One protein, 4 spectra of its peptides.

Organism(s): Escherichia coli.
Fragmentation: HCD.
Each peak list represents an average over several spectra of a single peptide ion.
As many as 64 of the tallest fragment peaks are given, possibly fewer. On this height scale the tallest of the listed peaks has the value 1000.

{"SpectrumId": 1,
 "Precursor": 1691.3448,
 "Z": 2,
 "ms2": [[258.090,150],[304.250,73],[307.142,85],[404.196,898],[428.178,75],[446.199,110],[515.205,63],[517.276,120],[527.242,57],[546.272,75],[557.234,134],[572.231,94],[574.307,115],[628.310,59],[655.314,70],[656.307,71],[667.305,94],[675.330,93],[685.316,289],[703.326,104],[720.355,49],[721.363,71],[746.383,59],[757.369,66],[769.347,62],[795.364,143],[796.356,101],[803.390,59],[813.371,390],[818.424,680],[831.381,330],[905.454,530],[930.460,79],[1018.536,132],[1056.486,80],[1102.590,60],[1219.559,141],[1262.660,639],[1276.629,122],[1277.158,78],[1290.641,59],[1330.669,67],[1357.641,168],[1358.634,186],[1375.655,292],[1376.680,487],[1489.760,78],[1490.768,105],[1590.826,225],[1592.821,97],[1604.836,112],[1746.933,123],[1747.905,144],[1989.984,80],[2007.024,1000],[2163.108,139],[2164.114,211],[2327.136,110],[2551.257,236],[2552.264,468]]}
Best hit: GTGTESGIQPQYGVPYGVTLNPFLSPFGLPC(cam)K
Match confidence: 99%
Assignments: 258.09 (int PC(cam)) | 307.14 (y2) | 404.20 (y3) | 428.18 (b5-H2O) | 446.20 (b5) | 515.21 (b6-H2O) | 517.28 (y4) | 572.23 (b7-H2O) | 574.31 (y5) | 675.33 (a8) | 685.32 (b8-H2O) | 703.33 (b8) | 721.36 (y6) | 803.39 (a9) | 813.37 (b9-H2O) | 818.42 (y7) | 831.38 (b9) | 905.45 (y8) | 1018.54 (y9) | 1056.49 (b11) | 1219.56 (b12) | 1262.66 (y11) | 1357.64 (b14-H2O) | 1358.63 (b14-NH3) | 1375.66 (b14) | 1376.68 (y12) | 1489.76 (y13) | 1490.77 (y13 M+1) | 1590.83 (y14) | 1746.93 (y16) | 1989.98 (y18-NH3) | 2007.02 (y18) | 2163.11 (y20) | 2164.11 (y20 M+1) | 2551.26 (y23) | 2552.26 (y23 M+1)

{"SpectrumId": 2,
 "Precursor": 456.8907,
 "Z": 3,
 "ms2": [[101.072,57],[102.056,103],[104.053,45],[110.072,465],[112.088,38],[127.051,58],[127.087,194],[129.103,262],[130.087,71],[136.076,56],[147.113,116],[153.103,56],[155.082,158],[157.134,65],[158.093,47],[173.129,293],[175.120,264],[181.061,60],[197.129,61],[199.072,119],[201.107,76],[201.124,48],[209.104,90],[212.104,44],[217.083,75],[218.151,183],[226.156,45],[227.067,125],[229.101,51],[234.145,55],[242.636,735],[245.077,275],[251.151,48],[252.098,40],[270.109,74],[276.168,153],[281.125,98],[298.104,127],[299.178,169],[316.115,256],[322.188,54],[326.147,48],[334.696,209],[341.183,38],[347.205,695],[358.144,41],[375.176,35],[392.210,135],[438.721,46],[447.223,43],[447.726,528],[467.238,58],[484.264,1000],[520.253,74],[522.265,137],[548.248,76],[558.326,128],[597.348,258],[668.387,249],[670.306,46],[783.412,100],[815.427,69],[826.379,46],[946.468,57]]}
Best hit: GPGNPMEQPKDAK
Match confidence: 99%
Assignments: 101.07 (imm Q) | 102.06 (imm E) | 104.05 (imm M) | 127.09 (a2) | 129.10 (y1-H2O) | 130.09 (y1-NH3) | 147.11 (y1) | 155.08 (b2) | 201.12 (y2-NH3) | 212.10 (b3) | 218.15 (y2) | 326.15 (b4) | 522.27 (y9 2+) | 558.33 (y5) | 815.43 (y7) | 946.47 (y8)

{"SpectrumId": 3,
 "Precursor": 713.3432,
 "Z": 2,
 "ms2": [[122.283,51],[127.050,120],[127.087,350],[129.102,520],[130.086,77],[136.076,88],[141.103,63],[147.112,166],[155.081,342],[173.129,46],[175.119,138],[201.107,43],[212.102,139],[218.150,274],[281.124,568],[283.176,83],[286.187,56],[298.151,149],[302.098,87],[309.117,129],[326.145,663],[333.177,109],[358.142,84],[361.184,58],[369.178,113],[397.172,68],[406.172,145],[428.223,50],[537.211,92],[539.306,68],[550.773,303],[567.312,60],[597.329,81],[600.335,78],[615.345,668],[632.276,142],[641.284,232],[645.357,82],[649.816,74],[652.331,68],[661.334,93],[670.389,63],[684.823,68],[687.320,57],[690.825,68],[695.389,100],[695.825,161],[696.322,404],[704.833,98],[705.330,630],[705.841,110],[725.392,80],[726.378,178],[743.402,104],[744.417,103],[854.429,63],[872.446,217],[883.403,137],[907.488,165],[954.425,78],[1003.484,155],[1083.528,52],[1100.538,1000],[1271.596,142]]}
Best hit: GPGNPMEQPKDAKG
Match confidence: 99%
Assignments: 127.09 (a2) | 155.08 (b2) | 212.10 (b3) | 298.15 (a4) | 309.12 (b4-NH3) | 326.15 (b4) | 358.14 (int PME) | 406.17 (b5-NH3) | 537.21 (b6-NH3) | 550.77 (y10 2+) | 597.33 (y6-H2O) | 615.35 (y6) | 704.83 (precursor-NH3 2+) | 725.39 (y7-H2O) | 726.38 (y7-NH3) | 743.40 (y7) | 854.43 (y8-H2O) | 872.45 (y8) | 1003.48 (y9) | 1100.54 (y10) | 1271.60 (y12)

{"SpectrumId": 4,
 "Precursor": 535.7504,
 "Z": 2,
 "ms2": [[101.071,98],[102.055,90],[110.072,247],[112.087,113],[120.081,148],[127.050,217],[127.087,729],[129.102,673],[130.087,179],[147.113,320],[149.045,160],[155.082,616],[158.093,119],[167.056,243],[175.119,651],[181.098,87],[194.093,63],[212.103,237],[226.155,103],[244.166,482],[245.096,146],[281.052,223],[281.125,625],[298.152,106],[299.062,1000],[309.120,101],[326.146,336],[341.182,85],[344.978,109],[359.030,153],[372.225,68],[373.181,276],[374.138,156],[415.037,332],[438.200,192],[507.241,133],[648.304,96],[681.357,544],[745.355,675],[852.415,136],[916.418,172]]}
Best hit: GPGNPM(ox)EQPK
Match confidence: 99%
Assignments: 101.07 (imm Q) | 102.06 (imm E) | 127.09 (a2) | 129.10 (y1-H2O) | 130.09 (y1-NH3) | 147.11 (y1) | 155.08 (b2) | 194.09 (b3-H2O) | 212.10 (b3) | 226.16 (y2-H2O) | 244.17 (y2) | 298.15 (a4) | 309.12 (b4-NH3) | 326.15 (b4) | 341.18 (y6-CH4SO 2+) | 372.23 (y3) | 373.18 (y6 2+) | 374.14 (int PM(ox)E) | 507.24 (y9 2+) | 648.30 (y5) | 681.36 (y6-CH4SO) | 745.36 (y6) | 852.42 (y8-CH4SO) | 916.42 (y8)

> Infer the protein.
Quinoprotein glucose dehydrogenase (gcd, P15877).

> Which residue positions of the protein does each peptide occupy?
GPGNPMEQPK (621-630), GPGNPMEQPKDAK (621-633), GPGNPMEQPKDAKG (621-634), GTGTESGIQPQYGVPYGVTLNPFLSPFGLPCK (634-665).

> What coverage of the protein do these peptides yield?
The protein has 796 residues and they cover 45 of them (6%).